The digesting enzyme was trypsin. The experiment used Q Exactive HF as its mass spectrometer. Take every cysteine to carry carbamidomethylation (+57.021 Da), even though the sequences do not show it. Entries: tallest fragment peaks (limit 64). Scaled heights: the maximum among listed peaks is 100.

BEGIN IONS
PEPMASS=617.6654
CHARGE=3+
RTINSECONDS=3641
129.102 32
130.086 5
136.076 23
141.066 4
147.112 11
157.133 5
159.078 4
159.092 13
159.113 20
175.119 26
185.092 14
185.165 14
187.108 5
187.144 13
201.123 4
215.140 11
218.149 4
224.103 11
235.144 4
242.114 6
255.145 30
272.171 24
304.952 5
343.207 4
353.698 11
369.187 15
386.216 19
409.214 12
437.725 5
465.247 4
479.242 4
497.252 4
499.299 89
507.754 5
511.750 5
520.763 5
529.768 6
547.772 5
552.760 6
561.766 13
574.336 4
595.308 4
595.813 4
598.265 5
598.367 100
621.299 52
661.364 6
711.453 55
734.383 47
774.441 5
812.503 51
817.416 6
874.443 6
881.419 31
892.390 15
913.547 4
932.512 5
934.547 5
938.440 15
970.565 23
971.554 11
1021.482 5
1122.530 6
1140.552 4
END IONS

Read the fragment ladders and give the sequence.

Precursor m/z 617.6654 at 3+ works out to 1849.974 Da neutral mass.

y series read C-terminus first; origin at water plus a proton (19.018):
y1 175.119: +156.101 = R
y2 272.171: +97.052 = P
y3 386.216: +114.045 = N
y4 499.299: +113.083 = L/I
y5 598.367: +99.068 = V
y6 711.453: +113.086 = L/I
y7 812.503: +101.050 = T
y8 913.547: +101.044 = T
y9 970.565: +57.018 = G
Taking the last y ion from MH+ leaves 880.42 = a gap (residues unknown)

The b series is read from the N-terminus and starts from a proton (1.007):
b2 187.108: +186.101 = a gap consistent with S + V
b3 343.207: +156.099 = R
b5 621.299: +278.092 = a gap consistent with D + Y, or F + M, or M + M(+15.99)
b6 734.383: +113.084 = L/I
b7 881.419: +147.036 = M(+15.99)
b8 938.440: +57.021 = G

These singly charged ions give only part of the sequence: [186.101]R[278.092]LM(+15.99)GTTLVLNPR. Each L may be isoleucine.

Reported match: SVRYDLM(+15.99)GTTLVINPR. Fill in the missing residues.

186.101 Da is SV, whose residues add up to 186.100.
278.092 Da is YD, whose residues add up to 278.090.
Whole peptide: calculated 1849.972 Da, measured 1849.974.

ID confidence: 0.99
Assignments:
136.076  imm(Y)
141.066  int GT-H2O
159.078  int GT
159.113  a2+
175.119  y1+
187.108  b2+
187.144  int TL-CO
215.140  int TL
255.145  y2-NH3+
272.171  y2+
343.207  b3+
369.187  y3-NH3+
386.216  y3+
499.299  y4+
561.766  b10-H2O++
598.367  y5+
621.299  b5+
711.453  y6+
734.383  b6+
812.503  y7+
817.416  b7-CH4SO+
874.443  b8-CH4SO+
881.419  b7+
913.547  y8+
938.440  b8+
970.565  y9+
1021.482  b9-H2O+
1122.530  b10-H2O+